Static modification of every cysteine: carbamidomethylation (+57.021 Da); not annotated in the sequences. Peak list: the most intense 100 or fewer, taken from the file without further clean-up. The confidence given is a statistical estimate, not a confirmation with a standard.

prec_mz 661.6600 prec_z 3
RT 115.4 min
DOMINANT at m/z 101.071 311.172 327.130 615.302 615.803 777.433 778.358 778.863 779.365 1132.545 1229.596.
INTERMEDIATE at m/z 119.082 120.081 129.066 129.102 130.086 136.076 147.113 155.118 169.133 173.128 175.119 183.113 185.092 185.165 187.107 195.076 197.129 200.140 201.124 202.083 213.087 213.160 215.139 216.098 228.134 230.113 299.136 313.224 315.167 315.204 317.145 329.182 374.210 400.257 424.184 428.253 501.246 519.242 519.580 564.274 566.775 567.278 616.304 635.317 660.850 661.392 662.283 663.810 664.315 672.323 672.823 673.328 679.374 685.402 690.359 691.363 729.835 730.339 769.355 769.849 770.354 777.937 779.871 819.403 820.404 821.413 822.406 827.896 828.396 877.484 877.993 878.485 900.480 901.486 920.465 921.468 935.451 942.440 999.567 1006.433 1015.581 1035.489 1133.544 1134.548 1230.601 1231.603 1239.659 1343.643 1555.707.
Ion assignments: 101.071 immonium Q, 136.076 immonium Y, 169.133 internal VP-CO, 173.128 a_2, 175.119 y_1, 183.113 b_2-H2O, 185.092 internal PD-CO, 197.129 internal VP, 200.140 internal QV-CO, 201.124 b_2, 213.087 internal PD, 216.098 internal SQ, 228.134 internal QV, 311.172 b_3-H2O, 315.167 internal SQV, 327.130 internal PDN, 329.182 b_3, 400.257 a_4, 424.184 internal PDNP, 428.253 b_4, 501.246 y_3, 566.775 y_8^2, 567.278 y_8^2 isotope, 615.302 y_9^2, 615.803 y_9^2 isotope, 616.304 y_9^2 2nd isotope, 663.810 y_10-NH3^2, 664.315 y_10-NH3^2 isotope, 672.323 y_10^2, 672.823 y_10^2 isotope, 673.328 y_10^2 2nd isotope, 729.835 y_11^2, 730.339 y_11^2 isotope, 769.355 y_12-H2O^2, 769.849 y_12-NH3^2, 770.354 y_12-NH3^2 isotope, 778.358 y_12^2, 778.863 y_12^2 isotope, 779.365 y_12^2 2nd isotope, 779.871 y_12^2 3rd isotope, 827.896 y_13^2, 828.396 y_13^2 isotope, 920.465 y_6, 921.468 y_6 isotope, 935.451 y_15^2, 1035.489 y_7, 1132.545 y_8, 1133.544 y_8 isotope, 1134.548 y_8 2nd isotope, 1229.596 y_9, 1230.601 y_9 isotope, 1231.603 y_9 2nd isotope, 1343.643 y_10, 1555.707 y_12
Top candidate: LSQVPDNPPDYQKYYR
How sure: 0.99
Other candidates: none close
Modifications: none
Theoretical neutral mass: 1981.9534 Da
Mass error: +2.4 ppm
Matched intensity: 67%
Bond coverage: 12 of 15

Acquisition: Material from Homo sapiens was analysed. The spectra were recorded with HCD fragmentation.